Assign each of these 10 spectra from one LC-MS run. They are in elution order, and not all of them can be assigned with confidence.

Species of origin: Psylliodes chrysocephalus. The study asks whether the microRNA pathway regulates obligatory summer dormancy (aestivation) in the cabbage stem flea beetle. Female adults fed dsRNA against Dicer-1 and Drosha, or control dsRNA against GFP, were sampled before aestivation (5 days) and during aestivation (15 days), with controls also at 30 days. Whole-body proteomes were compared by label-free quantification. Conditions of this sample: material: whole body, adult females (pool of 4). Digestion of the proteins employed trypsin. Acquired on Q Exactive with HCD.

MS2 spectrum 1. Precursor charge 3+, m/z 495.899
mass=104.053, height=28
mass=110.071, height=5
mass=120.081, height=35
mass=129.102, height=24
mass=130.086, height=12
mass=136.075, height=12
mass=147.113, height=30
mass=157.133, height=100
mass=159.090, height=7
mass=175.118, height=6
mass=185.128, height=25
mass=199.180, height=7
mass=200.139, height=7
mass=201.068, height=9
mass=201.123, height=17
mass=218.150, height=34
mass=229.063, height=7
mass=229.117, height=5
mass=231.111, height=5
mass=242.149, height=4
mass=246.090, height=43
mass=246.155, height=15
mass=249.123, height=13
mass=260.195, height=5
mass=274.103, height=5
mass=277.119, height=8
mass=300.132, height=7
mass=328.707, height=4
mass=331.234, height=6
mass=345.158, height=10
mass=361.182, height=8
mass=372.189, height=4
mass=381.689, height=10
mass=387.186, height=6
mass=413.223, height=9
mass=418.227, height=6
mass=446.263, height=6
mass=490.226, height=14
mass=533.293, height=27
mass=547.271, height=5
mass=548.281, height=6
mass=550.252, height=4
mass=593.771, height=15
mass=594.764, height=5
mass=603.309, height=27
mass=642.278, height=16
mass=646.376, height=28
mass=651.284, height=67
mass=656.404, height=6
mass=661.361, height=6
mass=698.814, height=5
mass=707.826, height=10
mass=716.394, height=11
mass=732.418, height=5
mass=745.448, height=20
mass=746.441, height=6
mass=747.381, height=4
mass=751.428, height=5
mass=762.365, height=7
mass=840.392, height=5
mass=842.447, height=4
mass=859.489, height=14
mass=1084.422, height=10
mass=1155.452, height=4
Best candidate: none found

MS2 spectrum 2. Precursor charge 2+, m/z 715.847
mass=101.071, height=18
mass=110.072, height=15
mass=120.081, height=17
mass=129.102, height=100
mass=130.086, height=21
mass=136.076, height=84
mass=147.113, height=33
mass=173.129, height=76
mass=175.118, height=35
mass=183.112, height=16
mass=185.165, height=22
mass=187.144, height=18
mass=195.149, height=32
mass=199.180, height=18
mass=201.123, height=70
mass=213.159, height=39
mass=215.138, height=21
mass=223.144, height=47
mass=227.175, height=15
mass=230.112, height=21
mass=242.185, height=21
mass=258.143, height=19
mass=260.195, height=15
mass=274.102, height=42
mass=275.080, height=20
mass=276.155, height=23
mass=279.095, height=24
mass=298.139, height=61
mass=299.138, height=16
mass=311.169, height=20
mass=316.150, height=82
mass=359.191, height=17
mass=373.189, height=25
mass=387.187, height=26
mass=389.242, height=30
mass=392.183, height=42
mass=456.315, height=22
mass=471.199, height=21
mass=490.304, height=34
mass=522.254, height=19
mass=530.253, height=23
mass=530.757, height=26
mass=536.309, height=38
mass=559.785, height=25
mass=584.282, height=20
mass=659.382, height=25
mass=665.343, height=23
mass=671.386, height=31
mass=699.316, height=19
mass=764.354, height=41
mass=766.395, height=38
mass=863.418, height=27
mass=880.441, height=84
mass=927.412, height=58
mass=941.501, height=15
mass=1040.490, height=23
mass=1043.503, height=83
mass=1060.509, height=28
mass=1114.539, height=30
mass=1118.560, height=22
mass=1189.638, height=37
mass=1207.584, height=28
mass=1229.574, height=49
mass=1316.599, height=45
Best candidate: LSDAYNTEFLEK with an M+1 precursor
How sure: 99%
Modifications: none
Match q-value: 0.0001
Organism: Psylliodes chrysocephalus
Assignments: 120.081 immonium F, 129.102 y1-H2O, 130.086 y1-NH3, 136.076 immonium Y, 147.113 y1, 173.129 a2, 183.112 b2-H2O, 201.123 b2, 258.143 y2-H2O, 274.102 internal-SDA, 276.155 y2, 298.139 b3-H2O, 316.150 b3, 359.191 a4, 387.187 b4, 389.242 y3, 522.254 y8 2+, 536.309 y4, 766.395 y6, 863.418 y7-NH3, 880.441 y7, 1043.503 y8, 1114.539 y9, 1229.574 y10, 1316.599 y11

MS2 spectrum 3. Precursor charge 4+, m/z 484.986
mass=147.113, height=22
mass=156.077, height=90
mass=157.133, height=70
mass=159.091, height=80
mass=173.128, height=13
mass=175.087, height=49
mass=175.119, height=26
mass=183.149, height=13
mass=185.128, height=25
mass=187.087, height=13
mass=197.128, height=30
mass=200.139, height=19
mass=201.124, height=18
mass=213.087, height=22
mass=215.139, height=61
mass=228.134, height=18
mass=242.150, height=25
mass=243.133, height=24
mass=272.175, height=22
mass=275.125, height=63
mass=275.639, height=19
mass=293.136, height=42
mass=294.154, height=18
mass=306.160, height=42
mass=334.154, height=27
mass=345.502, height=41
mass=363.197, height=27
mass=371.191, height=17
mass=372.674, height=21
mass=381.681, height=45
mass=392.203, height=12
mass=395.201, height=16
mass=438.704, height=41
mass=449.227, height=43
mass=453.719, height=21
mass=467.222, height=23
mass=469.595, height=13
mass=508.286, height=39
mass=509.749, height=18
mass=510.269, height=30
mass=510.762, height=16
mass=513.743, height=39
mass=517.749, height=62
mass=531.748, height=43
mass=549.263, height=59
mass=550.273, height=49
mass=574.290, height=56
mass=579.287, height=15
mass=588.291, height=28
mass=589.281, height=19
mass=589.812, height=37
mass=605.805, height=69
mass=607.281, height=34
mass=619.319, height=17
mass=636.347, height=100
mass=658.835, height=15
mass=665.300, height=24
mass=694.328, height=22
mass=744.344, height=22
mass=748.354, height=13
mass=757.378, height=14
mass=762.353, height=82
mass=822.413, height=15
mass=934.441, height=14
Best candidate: GALEGALGGQWIPDTGVHH and a sodium ion in place of a proton (+21.982 Da), position not fixed by the fragments
How sure: 90%
Organism: Psylliodes chrysocephalus
Assignments: 156.077 y1, 159.091 immonium W, 228.134 internal-LGG, 242.150 b3, 275.125 y2-H2O, 275.639 y5 2+, 293.136 y2, 294.154 internal-GVH, 372.674 y7-H2O 2+, 381.681 y7 2+, 392.203 y3, 395.201 internal-TGVH, 449.227 y4, 550.273 y5, 607.281 internal-PDTGVH, 665.300 y6, 744.344 y7-H2O, 748.354 b9, 762.353 y7

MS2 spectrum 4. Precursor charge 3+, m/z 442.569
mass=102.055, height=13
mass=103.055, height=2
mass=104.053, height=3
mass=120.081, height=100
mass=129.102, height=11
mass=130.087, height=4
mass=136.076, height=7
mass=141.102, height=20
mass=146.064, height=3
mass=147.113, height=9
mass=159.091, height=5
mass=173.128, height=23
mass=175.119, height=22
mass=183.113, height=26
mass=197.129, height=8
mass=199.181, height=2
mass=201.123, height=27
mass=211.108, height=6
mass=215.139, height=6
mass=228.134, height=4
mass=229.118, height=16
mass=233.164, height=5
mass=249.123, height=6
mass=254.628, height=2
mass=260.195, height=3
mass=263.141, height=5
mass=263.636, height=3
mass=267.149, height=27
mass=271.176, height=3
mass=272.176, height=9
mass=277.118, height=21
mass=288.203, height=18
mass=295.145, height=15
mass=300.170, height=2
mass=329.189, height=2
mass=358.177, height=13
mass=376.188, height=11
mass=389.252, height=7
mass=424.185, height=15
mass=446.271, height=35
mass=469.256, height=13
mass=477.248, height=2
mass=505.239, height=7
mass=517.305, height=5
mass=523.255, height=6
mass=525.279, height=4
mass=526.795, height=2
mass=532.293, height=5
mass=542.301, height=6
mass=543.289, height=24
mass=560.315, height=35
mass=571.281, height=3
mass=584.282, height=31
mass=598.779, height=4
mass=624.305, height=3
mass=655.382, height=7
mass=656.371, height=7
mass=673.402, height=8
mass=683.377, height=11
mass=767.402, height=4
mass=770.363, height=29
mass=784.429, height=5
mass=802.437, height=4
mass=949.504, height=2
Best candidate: EVFFELNGTLR with an M+1 precursor
How sure: 99%
Modifications: none
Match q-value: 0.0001
Organism: Psylliodes chrysocephalus
Assignments: 102.055 a1, 120.081 immonium F, 175.119 y1, 197.129 internal-TL-H2O, 201.123 a2, 211.108 b2-H2O, 215.139 internal-TL, 228.134 internal-LN, 229.118 b2, 249.123 internal-FE-CO, 267.149 internal-FF-CO, 271.176 y2-NH3, 277.118 internal-FE, 288.203 y2, 295.145 internal-FF, 358.177 b3-H2O, 376.188 b3, 389.252 y3, 424.185 internal-FFE, 446.271 y4, 505.239 b4-H2O, 523.255 b4, 542.301 y5-H2O, 543.289 y5-NH3, 560.315 y5, 655.382 y6-H2O, 656.371 y6-NH3, 673.402 y6, 784.429 y7-H2O, 802.437 y7, 949.504 y8

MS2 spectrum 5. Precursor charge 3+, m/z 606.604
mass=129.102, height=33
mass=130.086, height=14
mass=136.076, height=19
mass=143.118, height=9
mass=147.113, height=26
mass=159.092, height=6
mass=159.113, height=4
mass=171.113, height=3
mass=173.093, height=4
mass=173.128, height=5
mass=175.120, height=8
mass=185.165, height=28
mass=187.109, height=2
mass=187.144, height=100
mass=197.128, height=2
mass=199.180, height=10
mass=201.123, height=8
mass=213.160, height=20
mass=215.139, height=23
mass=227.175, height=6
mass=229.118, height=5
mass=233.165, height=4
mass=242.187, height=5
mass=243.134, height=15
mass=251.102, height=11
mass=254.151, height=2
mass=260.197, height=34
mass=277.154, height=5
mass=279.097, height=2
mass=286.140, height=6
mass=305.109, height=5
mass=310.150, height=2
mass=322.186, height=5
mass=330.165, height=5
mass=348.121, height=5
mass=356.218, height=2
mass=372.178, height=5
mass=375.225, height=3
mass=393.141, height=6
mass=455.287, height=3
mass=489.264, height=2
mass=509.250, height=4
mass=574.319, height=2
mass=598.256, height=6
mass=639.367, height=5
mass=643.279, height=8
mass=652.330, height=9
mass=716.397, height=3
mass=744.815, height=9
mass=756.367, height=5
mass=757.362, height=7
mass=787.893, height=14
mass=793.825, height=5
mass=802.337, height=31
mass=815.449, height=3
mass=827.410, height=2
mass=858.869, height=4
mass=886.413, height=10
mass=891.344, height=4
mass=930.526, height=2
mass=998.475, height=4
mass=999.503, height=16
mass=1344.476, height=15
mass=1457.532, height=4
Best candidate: TLDYNFDFQYNDIK + a sodium ion in place of a proton (+21.982 Da) (site open)
How sure: 90%
Organism: Psylliodes chrysocephalus
Assignments: 129.102 y1-H2O, 130.086 y1-NH3, 136.076 immonium Y, 147.113 y1, 187.144 a2, 197.128 b2-H2O, 201.123 internal-LD-CO, 215.139 b2, 229.118 internal-LD, 242.187 y2-H2O, 251.102 internal-DY-CO, 260.197 y2, 279.097 internal-DY, 330.165 b3, 375.225 y3, 393.141 internal-DYN, 489.264 y4, 652.330 y5, 744.815 y11 2+, 793.825 y12-NH3 2+, 802.337 y12 2+, 858.869 y13 2+, 891.344 b7

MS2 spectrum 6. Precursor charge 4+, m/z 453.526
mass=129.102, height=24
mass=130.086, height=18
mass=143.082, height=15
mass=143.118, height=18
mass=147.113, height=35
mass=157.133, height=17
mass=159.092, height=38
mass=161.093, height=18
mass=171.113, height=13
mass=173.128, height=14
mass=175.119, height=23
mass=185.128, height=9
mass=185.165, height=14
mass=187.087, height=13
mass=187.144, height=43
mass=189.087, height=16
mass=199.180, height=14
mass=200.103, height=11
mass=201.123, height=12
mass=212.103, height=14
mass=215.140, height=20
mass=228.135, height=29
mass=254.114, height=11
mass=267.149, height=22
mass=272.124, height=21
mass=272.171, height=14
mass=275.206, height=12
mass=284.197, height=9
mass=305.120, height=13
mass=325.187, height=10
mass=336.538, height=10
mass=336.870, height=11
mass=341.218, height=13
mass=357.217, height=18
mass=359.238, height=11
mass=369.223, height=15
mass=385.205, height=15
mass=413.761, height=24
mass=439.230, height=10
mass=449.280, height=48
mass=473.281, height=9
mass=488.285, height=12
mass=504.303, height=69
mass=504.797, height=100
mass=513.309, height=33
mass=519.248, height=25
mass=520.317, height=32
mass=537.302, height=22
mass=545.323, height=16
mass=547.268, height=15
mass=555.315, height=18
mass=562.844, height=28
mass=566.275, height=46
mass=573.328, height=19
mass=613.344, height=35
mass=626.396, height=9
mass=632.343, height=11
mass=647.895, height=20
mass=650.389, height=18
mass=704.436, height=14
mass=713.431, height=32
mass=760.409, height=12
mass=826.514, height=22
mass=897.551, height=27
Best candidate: STTLLGLVQALSTHLKK with an M+1 precursor
How sure: 99%
Modifications: none
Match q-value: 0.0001
Organism: Psylliodes chrysocephalus
Assignments: 129.102 y1-H2O, 130.086 y1-NH3, 143.118 internal-LG-CO, 147.113 y1, 157.133 internal-AL-CO, 161.093 a2, 171.113 internal-LG, 173.128 internal-LS-CO, 185.128 internal-AL, 187.144 internal-TL-CO, 189.087 b2, 200.103 internal-QA, 201.123 internal-LS, 215.140 internal-TL, 228.135 internal-VQ, 272.124 b3-H2O, 275.206 y2, 284.197 internal-LLG, 341.218 internal-LVQ, 357.217 y6 2+, 385.205 b4-H2O, 413.761 y7 2+, 439.230 internal-LSTH, 449.280 y8 2+, 504.303 y9-H2O 2+, 504.797 y9-NH3 2+, 513.309 y9 2+, 555.315 b6-H2O, 562.844 y10 2+, 573.328 b6, 626.396 y5, 647.895 y12 2+, 704.436 y13 2+, 713.431 y6, 826.514 y7, 897.551 y8

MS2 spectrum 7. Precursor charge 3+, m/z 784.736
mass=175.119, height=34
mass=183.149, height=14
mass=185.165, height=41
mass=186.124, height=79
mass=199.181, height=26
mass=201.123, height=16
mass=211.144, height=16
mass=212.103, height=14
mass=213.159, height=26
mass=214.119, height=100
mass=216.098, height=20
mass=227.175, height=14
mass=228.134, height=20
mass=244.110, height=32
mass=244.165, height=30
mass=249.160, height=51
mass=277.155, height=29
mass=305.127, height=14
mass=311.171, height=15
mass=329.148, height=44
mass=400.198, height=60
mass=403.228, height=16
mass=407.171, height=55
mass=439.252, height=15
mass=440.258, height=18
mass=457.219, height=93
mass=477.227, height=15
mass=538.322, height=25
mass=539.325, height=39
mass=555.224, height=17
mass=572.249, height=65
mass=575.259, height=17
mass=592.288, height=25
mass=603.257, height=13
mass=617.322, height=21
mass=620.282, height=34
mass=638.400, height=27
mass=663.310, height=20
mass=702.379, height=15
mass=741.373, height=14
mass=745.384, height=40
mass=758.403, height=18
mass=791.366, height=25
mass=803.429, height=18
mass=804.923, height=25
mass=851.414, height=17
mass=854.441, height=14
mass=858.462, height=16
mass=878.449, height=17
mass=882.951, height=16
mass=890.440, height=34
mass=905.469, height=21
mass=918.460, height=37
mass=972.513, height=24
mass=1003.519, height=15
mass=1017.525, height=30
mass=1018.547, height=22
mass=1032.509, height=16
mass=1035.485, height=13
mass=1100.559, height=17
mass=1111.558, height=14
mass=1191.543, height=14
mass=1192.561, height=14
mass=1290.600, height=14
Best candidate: IVPDHLDEITNTLVQWSNEK with an M+1 precursor
How sure: 80%
Runners-up: other (20%)
Assignments: 185.165 a2, 213.159 b2, 477.227 y4, 663.310 y5, 791.366 y6, 890.440 y7, 1003.519 y8

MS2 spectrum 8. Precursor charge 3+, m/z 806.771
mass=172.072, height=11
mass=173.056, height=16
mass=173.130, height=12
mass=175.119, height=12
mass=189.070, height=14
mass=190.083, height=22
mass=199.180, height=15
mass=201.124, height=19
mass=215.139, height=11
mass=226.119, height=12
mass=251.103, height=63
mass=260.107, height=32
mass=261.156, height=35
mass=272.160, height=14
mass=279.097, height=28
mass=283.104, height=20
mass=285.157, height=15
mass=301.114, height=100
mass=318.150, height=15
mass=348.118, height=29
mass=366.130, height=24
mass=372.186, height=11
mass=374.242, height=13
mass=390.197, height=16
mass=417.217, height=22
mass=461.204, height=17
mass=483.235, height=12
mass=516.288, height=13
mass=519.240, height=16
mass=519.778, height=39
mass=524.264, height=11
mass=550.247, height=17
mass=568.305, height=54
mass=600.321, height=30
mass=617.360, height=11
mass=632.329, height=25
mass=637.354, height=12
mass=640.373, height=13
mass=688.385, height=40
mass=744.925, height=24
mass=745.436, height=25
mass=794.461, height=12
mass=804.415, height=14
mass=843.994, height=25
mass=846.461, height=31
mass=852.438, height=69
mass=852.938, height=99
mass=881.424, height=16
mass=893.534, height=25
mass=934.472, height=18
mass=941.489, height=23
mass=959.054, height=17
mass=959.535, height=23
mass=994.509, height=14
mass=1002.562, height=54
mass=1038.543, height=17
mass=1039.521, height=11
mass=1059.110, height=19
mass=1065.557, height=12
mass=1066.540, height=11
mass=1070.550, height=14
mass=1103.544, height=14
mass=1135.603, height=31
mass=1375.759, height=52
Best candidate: QLLLGPSSAMAGGVPPPIMPPMQK with an M+1 precursor
How sure: 30%
Runners-up: other (70%)
Assignments: 519.778 y9 2+, 568.305 y10 2+, 600.321 y5, 941.489 y8, 1038.543 y9, 1135.603 y10

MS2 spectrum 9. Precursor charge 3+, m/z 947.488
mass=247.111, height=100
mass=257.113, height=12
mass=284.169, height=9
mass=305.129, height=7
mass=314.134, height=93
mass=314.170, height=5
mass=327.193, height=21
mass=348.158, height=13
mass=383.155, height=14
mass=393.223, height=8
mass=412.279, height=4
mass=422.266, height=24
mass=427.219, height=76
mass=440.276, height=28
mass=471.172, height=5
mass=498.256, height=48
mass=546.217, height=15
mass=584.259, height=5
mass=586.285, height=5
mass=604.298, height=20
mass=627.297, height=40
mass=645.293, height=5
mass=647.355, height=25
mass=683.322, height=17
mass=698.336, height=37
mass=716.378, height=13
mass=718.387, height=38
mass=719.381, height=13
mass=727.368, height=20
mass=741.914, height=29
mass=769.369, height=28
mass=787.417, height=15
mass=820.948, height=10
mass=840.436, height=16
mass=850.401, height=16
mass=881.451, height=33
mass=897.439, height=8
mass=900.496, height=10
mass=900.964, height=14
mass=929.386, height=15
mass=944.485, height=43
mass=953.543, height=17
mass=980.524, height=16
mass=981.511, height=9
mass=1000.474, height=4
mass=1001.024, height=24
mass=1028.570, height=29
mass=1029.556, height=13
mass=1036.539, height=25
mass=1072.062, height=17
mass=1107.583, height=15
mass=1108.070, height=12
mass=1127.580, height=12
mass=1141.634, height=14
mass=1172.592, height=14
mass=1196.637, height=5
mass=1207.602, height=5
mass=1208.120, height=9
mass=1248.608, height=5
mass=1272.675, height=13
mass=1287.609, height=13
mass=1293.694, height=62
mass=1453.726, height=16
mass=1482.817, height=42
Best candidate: [Formyl]-DLGLAEAAALSC[Carbamidomethyl]GTPLMLGALAHQIYR
How sure: 90%
Modifications: formylation on the N-terminus and carbamidomethylation on C12
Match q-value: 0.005
Organism: Psylliodes chrysocephalus
Assignments: 257.113 b2, 314.134 b3, 314.170 internal-LAE, 393.223 internal-ALAH, 427.219 b4, 498.256 b5, 627.297 b6, 698.336 b7, 716.378 y5, 741.914 y13 2+, 769.369 b8, 787.417 y6, 820.948 y15 2+, 900.496 y7, 900.964 y16 2+, 944.485 y17 2+, 1001.024 y18 2+, 1028.570 y9, 1036.539 y19 2+, 1072.062 y20 2+, 1107.583 y21 2+, 1141.634 y10, 1207.602 y23 2+, 1272.675 y11, 1482.817 y13

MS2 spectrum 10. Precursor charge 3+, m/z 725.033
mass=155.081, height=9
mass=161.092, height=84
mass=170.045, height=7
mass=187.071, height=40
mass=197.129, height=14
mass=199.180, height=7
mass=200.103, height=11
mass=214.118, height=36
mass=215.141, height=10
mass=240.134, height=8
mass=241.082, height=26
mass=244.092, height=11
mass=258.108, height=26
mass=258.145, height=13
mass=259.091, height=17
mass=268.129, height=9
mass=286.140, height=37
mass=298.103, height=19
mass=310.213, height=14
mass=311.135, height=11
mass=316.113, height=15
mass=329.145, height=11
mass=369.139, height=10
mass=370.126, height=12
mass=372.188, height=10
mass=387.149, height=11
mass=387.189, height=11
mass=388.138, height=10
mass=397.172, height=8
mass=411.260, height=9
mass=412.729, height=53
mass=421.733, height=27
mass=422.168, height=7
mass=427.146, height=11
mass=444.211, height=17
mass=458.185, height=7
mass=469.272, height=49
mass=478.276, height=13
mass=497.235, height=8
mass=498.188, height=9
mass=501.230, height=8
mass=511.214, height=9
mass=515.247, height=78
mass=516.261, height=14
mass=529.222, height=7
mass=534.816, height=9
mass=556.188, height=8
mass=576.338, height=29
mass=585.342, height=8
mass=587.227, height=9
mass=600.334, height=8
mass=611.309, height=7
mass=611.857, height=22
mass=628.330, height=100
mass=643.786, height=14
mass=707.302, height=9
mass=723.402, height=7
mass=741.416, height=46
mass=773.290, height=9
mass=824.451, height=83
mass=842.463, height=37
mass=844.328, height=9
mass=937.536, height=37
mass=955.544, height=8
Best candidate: [Carbamidomethyl]-IDTGALITLLTAAQEEEGEAA
How sure: 40%
Runners-up: other (60%)
Assignments: 161.092 y2, 187.071 internal-EG, 197.129 internal-IT-H2O, 200.103 internal-AQ, 215.141 internal-IT, 241.082 internal-EE-H2O, 258.108 internal-QE, 258.145 a2, 259.091 internal-EE, 268.129 b2-H2O, 286.140 b2, 298.103 internal-EEG-H2O, 316.113 internal-EEG, 329.145 y4-H2O, 369.139 internal-QEE-H2O, 370.126 internal-EEE-H2O, 372.188 internal-TAAQ, 387.149 internal-QEE, 387.189 b3, 388.138 internal-EEE, 444.211 b4, 458.185 y5-H2O, 497.235 b5-H2O, 515.247 b5, 587.227 y6-H2O, 600.334 a6, 628.330 b6, 723.402 b7-H2O, 741.416 b7, 824.451 b8-H2O, 842.463 b8, 844.328 y8-H2O, 937.536 b9-H2O, 955.544 b9